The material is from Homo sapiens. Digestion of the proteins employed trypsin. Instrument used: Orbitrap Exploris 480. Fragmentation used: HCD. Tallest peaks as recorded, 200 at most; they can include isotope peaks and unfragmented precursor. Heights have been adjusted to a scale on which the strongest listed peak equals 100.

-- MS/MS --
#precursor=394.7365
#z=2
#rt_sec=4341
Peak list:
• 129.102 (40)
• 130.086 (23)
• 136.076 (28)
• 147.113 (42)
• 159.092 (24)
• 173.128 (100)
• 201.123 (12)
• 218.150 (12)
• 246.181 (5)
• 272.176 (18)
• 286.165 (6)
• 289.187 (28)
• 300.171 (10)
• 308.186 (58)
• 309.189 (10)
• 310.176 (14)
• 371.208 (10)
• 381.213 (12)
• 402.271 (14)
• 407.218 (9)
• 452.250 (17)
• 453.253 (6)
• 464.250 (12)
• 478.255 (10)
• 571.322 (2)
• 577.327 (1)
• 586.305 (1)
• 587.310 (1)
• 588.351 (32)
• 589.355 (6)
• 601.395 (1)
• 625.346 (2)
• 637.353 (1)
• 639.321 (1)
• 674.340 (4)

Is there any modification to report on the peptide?
No reportable modification.

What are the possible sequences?
SLWIAAK
Certainty: confident

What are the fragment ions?
173.13: a2
147.11: y1
129.10: y1-H2O
588.35: y5
289.19: y3
159.09: imm W
130.09: y1-NH3
272.18: int LW-CO
402.27: y4
218.15: y2
201.12: b2
300.17: int LW
371.21: int WIA
286.17: y5-NH3++
589.36: y5 M+1
571.32: b5

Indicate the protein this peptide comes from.
DNA polymerase subunit gamma-1 (POLG, P54098), residues 310 to 316.

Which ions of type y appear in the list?
y1, y2, y3, y4 and y5.

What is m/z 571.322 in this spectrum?
The peak at m/z 571.322 comes from b5, that is, the first 5 residues (SLWIA), charge 1+.

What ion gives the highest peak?
m/z 173.128: a2, the first 2 residues (SL), charge 1+, minus CO.